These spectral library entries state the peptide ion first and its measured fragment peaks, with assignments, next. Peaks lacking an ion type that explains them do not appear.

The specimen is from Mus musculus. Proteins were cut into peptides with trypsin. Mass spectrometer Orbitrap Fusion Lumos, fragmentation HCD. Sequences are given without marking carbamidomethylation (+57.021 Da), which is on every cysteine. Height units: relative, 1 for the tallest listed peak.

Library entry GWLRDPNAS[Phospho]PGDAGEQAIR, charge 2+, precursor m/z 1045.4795
-----
  175.118;0.060 <y1>
  244.107;0.038 <b2>
  487.299;0.053 <y4>
  513.296;0.040 <b4>
  611.294;0.022 <b5-17>
  628.321;0.233 <b5>
  673.365;0.022 <y6>
  682.829;0.012 <y14-98(2+)>
  725.380;0.010 <b6>
  744.400;0.214 <y7>
  817.379;0.011 <b16-98(2+)>
  839.412;0.030 <b7>
  859.429;0.020 <y8>
  874.928;0.014 <y17-98(2+)>
  882.454;0.018 <a8>
  910.448;0.021 <b8>
  979.472;0.204 <b9-98>
  996.488;1.000 <p-98(2+)>
  1013.501;0.209 <y10>
  1153.557;0.027 <y12-98>
  1248.575;0.113 <b12-98>
  1364.654;0.184 <y14-98>
  1462.641;0.025 <y14>
  1479.696;0.020 <y15-98>
  1505.661;0.026 <b15-98>
  1704.766;0.014 <b17-98>
  1817.872;0.017 <b18-98>
-----
ID confidence: 0.99